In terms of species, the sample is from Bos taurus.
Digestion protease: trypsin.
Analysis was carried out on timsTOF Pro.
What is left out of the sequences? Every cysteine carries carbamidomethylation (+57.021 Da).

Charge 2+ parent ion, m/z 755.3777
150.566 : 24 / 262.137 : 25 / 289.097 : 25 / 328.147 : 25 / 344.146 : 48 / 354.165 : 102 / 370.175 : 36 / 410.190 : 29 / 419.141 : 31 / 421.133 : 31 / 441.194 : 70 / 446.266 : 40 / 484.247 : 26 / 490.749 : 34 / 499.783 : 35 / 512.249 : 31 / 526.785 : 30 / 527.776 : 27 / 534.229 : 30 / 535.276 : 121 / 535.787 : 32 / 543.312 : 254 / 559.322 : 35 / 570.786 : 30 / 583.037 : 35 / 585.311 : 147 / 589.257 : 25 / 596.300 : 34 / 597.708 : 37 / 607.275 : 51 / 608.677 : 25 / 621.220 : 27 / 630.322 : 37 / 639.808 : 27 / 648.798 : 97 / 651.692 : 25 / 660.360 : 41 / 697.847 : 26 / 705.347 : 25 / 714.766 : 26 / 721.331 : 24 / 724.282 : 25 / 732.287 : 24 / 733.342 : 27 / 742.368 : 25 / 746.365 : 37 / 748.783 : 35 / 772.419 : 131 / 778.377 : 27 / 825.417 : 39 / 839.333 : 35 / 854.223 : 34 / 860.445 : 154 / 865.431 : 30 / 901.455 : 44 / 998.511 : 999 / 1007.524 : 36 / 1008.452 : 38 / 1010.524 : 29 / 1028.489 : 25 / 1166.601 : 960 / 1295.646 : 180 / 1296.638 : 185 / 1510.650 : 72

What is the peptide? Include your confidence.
{"DVEPAPETQPGLEK": "near certain, 99%"}

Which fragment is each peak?
328.147 internal-PET, 344.146 b3+, 441.194 b4+, 446.266 y4+, 490.749 y9-H2O++, 535.276 y10++, 543.312 y5+, 639.808 y12-NH3++, 746.365 prec-H2O++, 772.419 y7+, 901.455 y8+, 998.511 y9+, 1166.601 y11+, 1295.646 y12+, 1296.638 y12+ iso1

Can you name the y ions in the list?
y4, y5, y7, y8, y9, y10, y11 and y12.

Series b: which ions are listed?
b3 and b4.

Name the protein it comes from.
Family with sequence similarity 169 member A (FAM169A, A0A3Q1LX85), residues 417 to 430.